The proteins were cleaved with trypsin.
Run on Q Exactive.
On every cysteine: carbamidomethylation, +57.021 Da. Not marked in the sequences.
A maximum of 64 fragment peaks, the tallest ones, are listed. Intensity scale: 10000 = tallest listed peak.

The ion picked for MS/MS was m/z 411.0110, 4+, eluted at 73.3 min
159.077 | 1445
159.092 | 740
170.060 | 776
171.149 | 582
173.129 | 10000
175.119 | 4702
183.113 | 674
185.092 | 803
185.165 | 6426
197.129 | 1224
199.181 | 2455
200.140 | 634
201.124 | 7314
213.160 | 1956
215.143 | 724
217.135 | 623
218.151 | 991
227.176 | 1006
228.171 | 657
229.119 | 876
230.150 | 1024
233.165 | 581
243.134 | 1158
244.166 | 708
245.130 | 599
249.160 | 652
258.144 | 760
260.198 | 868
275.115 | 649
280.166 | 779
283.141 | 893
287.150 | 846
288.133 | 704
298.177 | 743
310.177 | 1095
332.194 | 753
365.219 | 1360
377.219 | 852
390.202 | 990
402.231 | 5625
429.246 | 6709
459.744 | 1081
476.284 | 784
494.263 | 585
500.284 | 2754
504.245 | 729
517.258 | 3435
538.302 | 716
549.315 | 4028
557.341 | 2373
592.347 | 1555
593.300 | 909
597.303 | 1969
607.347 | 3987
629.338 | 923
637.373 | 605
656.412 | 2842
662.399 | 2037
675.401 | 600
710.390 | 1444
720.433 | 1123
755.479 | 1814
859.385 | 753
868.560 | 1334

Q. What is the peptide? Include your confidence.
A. VSKFPTILVVKPGQK (confident, 99%)

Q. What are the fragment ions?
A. {"258.14": "y(2)-NH3", "280.17": "b(5)++", "298.18": "b(3)-NH3", "332.19": "y(3)", "429.25": "y(4)", "557.34": "y(5)", "656.41": "y(6)", "755.48": "y(7)", "868.56": "y(8)"}

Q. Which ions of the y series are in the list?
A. y3, y4, y5, y6, y7 and y8.

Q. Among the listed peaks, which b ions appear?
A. b5.

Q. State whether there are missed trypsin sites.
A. 1 in total, after K3.